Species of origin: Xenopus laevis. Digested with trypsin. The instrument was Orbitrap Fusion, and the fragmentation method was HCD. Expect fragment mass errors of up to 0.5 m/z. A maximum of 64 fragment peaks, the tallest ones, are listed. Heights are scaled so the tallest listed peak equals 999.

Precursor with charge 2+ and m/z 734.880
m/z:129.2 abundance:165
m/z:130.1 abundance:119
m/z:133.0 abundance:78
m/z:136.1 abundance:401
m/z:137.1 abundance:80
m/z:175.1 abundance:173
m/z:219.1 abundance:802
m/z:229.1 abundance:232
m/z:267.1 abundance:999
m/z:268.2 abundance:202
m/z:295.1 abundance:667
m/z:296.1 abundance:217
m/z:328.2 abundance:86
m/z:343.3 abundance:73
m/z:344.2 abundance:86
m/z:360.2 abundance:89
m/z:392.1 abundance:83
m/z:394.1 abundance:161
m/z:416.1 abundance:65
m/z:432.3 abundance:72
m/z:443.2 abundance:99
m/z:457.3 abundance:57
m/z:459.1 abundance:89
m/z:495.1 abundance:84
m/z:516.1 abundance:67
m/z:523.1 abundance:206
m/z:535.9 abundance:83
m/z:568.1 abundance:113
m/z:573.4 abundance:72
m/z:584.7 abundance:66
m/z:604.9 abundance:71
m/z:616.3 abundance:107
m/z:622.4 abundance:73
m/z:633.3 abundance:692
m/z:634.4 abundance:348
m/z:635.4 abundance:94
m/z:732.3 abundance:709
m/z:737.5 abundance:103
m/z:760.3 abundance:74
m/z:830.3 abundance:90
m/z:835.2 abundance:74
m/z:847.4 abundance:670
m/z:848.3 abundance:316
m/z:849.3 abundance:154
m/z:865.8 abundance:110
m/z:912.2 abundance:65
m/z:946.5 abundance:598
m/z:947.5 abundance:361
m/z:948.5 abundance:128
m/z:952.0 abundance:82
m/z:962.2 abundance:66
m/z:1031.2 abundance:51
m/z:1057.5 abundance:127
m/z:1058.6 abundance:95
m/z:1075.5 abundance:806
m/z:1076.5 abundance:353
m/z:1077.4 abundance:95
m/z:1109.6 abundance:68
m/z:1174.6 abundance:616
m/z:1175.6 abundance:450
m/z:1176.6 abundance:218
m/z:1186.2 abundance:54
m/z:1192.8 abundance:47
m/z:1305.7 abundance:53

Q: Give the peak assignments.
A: y1 = 175.1, a2 = 267.1, b2 = 295.1, b3 = 394.1, a4 = 495.1, b4 = 523.1, y5-NH3 = 616.3, b5 = 622.4, y5 = 633.3, y5 M+1 = 634.4, y6 = 732.3, y7 = 847.4, y7 M+1 = 848.3, y8 = 946.5, y8 M+1 = 947.5, y9-H2O = 1057.5, y9-H2O M+1 = 1058.6, y9 = 1075.5, y9 M+1 = 1076.5, y10 = 1174.6, y10 M+1 = 1175.6, y11 = 1305.7

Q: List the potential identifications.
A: YMVEVDVPFLTR (confidence 0.99)